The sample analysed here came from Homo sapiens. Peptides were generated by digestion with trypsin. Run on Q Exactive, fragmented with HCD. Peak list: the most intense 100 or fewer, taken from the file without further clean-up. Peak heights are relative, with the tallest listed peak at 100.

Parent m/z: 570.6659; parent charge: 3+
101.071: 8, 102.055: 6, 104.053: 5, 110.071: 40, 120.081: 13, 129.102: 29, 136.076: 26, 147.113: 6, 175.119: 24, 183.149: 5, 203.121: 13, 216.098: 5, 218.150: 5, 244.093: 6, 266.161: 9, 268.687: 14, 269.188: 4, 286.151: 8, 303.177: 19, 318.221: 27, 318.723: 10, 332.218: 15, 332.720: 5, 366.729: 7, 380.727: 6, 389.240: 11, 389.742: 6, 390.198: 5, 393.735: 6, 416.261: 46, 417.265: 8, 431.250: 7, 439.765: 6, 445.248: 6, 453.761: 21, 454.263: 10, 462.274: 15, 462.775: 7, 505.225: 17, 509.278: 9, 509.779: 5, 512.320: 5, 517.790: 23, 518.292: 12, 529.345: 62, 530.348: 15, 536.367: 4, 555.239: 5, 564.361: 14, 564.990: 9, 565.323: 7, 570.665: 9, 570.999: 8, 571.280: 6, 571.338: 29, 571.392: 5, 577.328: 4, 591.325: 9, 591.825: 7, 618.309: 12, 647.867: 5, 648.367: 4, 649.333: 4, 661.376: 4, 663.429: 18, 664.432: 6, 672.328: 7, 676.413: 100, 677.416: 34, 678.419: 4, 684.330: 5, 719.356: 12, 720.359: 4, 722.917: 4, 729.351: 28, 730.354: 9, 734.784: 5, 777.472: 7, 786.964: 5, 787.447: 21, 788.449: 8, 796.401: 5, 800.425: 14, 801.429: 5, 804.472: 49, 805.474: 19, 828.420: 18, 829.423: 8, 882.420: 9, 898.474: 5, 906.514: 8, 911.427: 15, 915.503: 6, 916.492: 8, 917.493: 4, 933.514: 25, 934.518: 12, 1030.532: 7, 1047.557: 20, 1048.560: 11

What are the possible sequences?
HKKGIVNEQFLLQR
P(correct): 0.99

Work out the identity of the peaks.
immonium Q = 101.071 | immonium E = 102.055 | immonium H = 110.071 | immonium F = 120.081 | y1 = 175.119 | internal NE-CO = 216.098 | internal NE = 244.093 | b2 = 266.161 | y2-NH3 = 286.151 | y2 = 303.177 | b6++ = 332.218 | b6++ iso1 = 332.720 | b7-NH3++ = 380.727 | b7++ = 389.240 | b7++ iso1 = 389.742 | y3 = 416.261 | y3 iso1 = 417.265 | b8-NH3++ = 445.248 | b8++ = 453.761 | b8++ iso1 = 454.263 | b9-NH3++ = 509.278 | b9-NH3++ iso1 = 509.779 | y4-NH3 = 512.320 | b9++ = 517.790 | b9++ iso1 = 518.292 | y4 = 529.345 | y4 iso1 = 530.348 | a5 = 536.367 | b5 = 564.361 | prec-NH3+++ = 564.990 | prec-NH3+++ iso1 = 565.323 | prec+++ = 570.665 | prec+++ iso1 = 570.999 | b10++ = 591.325 | b10++ iso1 = 591.825 | b11++ = 647.867 | b11++ iso1 = 648.367 | b6 = 663.429 | b6 iso1 = 664.432 | y5 = 676.413 | y5 iso1 = 677.416 | y5 iso2 = 678.419 | y12++ = 722.917 | b7 = 777.472 | y13++ = 786.964 | y6-NH3 = 787.447 | y6-NH3 iso1 = 788.449 | y6 = 804.472 | y6 iso1 = 805.474 | b8 = 906.514 | y7-H2O = 915.503 | y7-NH3 = 916.492 | y7-NH3 iso1 = 917.493 | y7 = 933.514 | y7 iso1 = 934.518 | y8-NH3 = 1030.532 | y8 = 1047.557 | y8 iso1 = 1048.560

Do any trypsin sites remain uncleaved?
2 missed, following K2 and K3.